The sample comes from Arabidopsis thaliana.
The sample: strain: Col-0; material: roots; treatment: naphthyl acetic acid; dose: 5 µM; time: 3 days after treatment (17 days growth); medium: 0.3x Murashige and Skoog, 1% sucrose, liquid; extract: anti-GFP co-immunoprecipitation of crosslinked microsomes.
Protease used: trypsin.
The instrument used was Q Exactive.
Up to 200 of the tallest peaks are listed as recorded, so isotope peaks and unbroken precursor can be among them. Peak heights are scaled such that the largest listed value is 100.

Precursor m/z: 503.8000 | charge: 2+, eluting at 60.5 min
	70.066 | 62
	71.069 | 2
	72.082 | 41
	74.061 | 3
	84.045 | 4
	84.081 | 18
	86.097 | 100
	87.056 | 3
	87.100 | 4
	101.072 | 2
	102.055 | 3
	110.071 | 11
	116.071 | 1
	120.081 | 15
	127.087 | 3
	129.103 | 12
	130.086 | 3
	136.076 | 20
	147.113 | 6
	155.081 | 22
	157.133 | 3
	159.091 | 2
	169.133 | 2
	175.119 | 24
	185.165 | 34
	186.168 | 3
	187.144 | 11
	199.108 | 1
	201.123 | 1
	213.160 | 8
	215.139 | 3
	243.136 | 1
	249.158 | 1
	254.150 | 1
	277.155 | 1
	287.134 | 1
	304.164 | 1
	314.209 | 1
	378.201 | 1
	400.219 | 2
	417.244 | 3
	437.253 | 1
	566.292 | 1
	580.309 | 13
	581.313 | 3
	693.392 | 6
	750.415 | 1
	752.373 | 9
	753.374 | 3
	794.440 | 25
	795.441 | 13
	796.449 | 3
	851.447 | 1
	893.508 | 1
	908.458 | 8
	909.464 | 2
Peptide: LVTLYLER (almost certain)
Mods: none | Formula: C47H79N11O13 | Mass error: -0.4 ppm | Explained intensity: 63% | Bonds covered: 7 of 7 | Order not shown by the fragments: none
Fragment matches: 86.097 = imm. L/I, 72.082 = imm. V, 185.165 = a2+, 794.440 = y6+, 175.119 = y1+, 136.076 = imm. Y, 795.441 = y6+ 13C, 580.309 = y4+, 187.144 = internal TL-CO, 213.160 = b2+, 693.392 = y5+, 87.100 = imm. L/I 13C, 84.045 = imm. E-H2O, 581.313 = y4+ 13C, 215.139 = internal TL, 417.244 = y3+, 796.449 = y6+ 13C2, 102.055 = imm. E, 186.168 = a2+ 13C, 74.061 = imm. T, 400.219 = y3-NH3+, 378.201 = internal TLY, 893.508 = y7+, 277.155 = internal LY, 201.123 = internal VT, 314.209 = b3+, 287.134 = y2-NH3+, 249.158 = internal LY-CO, 243.136 = internal LE, 304.164 = y2+